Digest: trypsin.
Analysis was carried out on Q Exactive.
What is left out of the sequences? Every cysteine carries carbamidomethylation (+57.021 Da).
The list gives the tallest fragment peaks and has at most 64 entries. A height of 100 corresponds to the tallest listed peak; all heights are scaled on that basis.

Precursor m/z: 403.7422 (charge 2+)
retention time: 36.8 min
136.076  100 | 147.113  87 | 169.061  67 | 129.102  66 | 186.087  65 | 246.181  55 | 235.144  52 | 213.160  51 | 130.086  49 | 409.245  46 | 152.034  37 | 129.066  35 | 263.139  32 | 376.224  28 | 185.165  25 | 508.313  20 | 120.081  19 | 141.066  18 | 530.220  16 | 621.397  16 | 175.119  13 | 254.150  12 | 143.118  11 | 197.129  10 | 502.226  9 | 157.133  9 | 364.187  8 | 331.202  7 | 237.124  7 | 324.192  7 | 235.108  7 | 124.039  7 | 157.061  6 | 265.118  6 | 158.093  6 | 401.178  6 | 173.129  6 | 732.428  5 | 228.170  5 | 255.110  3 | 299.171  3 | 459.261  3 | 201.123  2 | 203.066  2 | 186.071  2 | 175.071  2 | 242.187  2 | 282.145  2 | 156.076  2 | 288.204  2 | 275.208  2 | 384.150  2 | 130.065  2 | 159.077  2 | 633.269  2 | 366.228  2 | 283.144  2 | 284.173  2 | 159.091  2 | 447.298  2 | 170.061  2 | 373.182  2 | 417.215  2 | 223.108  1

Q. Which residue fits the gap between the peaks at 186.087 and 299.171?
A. The step is 113.084; leucine or isoleucine (L/I) has residue mass 113.084 and matches it.

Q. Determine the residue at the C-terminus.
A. Lysine, K.

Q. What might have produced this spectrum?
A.
* GQLVYVK (confidence 99%)

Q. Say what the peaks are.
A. {"y1-18": 129.102, "y1-17": 130.086, "imm. Y": 136.076, "y1": 147.113, "a2": 158.093, "b2-17": 169.061, "int. LV-28": 185.165, "b2": 186.087, "int. LV": 213.160, "y2-18": 228.170, "int. VY-28": 235.144, "y2": 246.181, "int. VY": 263.139, "b3-17": 282.145, "b3": 299.171, "int. LVY": 376.224, "y3": 409.245, "y4": 508.313, "y5": 621.397, "y6-17": 732.428}

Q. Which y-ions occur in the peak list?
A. y1, y2, y3, y4 and y5.

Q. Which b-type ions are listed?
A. b2 and b3.